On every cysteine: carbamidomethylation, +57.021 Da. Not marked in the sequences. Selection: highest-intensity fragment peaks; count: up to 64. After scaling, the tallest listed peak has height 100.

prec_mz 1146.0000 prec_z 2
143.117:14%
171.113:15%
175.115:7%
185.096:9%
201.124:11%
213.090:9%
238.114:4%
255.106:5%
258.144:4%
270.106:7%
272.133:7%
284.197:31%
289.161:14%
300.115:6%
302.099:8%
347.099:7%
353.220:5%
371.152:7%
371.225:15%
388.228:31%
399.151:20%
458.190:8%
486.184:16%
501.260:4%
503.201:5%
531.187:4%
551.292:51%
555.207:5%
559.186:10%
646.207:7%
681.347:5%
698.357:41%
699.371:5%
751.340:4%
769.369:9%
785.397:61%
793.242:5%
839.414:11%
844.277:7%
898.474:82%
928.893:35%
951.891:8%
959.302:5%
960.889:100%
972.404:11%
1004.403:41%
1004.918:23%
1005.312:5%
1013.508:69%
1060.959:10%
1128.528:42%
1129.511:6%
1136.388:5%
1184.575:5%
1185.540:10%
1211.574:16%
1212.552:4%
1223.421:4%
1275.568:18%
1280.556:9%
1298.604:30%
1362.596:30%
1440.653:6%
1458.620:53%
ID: AVISPDGECSM[+15.9949]DDLSFYVNR
Confidence: 99%
Close rivals: none
Precursor mass error: -1.2 ppm; Cleavages seen: 14 of 19; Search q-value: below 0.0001; Protein match: A-kinase anchoring protein 4 (AKAP4, A0A286ZWH7); Location: 210-229; Order not fixed by the main ion series: A1-V2, P5-E8, N19-R20
Labelled peaks: 289.161 is y2, 388.228 is y3, 551.292 is y4, 698.357 is y5, 785.397 is y6, 898.474 is y7, 1013.508 is y8, 1128.528 is y9, 1275.568 is y10, 1362.596 is y11, 960.889 is y16^2+, 1004.403 is y17^2+, 1060.959 is y18^2+, 171.113 is b2, 284.197 is b3, 371.225 is b4, 769.369 is b8, 272.133 is y2-NH3, 1211.574 is y10-CH4SO, 1298.604 is y11-CH4SO, 1458.620 is y12-CH4SO, 928.893 is y16-CH4SO^2+, 951.891 is y16-H2O^2+, 972.404 is y17-CH4SO^2+, 353.220 is b4-H2O, 143.117 is a2, 201.124 is int(IS), 270.106 is int(PDG), 302.099 is int(DGE), 347.099 is int(GEC), 399.151 is int(PDGE)

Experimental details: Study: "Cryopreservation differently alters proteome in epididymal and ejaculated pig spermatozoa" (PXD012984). This one is from Sus scrofa domesticus. Conditions of this sample: material: spermatozoa. Proteolysis: trypsin. The mass spectrometer used for acquisition was TripleTOF 5600.